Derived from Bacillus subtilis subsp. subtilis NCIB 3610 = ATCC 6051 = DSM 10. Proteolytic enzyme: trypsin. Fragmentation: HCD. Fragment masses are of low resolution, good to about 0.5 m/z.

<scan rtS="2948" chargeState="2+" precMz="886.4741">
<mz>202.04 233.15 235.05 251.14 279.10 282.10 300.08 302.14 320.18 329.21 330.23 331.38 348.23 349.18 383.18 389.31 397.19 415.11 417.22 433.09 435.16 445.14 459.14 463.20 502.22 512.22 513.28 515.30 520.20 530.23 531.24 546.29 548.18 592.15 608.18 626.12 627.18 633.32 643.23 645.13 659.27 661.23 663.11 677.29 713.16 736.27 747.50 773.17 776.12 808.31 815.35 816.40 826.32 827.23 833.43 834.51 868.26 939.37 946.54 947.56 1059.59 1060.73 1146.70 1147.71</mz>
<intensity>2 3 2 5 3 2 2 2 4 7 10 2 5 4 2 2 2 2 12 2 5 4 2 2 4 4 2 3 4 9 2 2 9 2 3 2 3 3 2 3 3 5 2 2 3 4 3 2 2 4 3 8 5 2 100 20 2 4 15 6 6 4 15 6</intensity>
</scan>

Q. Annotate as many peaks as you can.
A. a2 = 251.14, b2 = 279.10, a3 = 348.23, y3 = 389.31, y7++ = 417.22, a4 = 435.16, b4-H2O = 445.14, y4 = 502.22, y9++ = 530.23, b5-H2O = 608.18, b5 = 626.12, b6 = 713.16, y6 = 736.27, y13++ = 747.50, b7-H2O = 808.31, y7-H2O = 815.35, y7-NH3 = 816.40, b7 = 826.32, b7 isotope = 827.23, y7 = 833.43, y7 isotope = 834.51, b8 = 939.37, y8 = 946.54, y8 isotope = 947.56, y9 = 1059.59, y9 isotope = 1060.73, y10 = 1146.70, y10 isotope = 1147.71

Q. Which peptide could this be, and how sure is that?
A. YDPSYSLIPPHLTLR
Est. probability: 0.99

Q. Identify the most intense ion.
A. At m/z 833.43: y7, corresponding to the last 7 residues (PPHLTLR), charge 1+.